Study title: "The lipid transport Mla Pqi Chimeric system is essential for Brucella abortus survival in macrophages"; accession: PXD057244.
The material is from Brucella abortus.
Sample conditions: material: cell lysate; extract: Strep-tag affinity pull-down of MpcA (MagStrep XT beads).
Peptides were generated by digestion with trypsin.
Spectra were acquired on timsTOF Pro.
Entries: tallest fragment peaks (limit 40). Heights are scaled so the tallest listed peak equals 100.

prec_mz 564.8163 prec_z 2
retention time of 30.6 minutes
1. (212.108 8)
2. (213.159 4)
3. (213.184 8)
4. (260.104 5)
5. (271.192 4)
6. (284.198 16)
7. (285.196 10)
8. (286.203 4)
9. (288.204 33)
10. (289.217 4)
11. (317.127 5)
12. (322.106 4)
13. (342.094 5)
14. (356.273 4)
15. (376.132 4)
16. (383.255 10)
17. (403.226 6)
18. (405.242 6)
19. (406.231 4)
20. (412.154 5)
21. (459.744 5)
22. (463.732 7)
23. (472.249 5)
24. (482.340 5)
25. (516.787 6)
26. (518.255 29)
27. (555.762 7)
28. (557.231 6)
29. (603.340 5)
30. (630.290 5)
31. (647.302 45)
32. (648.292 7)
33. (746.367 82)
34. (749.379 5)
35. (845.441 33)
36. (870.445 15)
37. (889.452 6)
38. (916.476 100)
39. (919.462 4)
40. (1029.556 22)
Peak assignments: 845.441 (y8); 916.476 (y9 +A); 1029.556 (y10 +I); 213.159 (b2 +VI); 284.198 (b3 +A)
Best hit: VIAINGEVGEK (highly likely, 90%)
Modifications: none
Molecular formula: C49H85N13O17
Precursor error: -0.5 ppm
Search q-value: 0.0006
From protein: Dihydrolipoamide acetyltransferase component of pyruvate dehydrogenase complex (BruAb2_0698, Q577S9)
Residues whose order the peaks leave open: I4-K11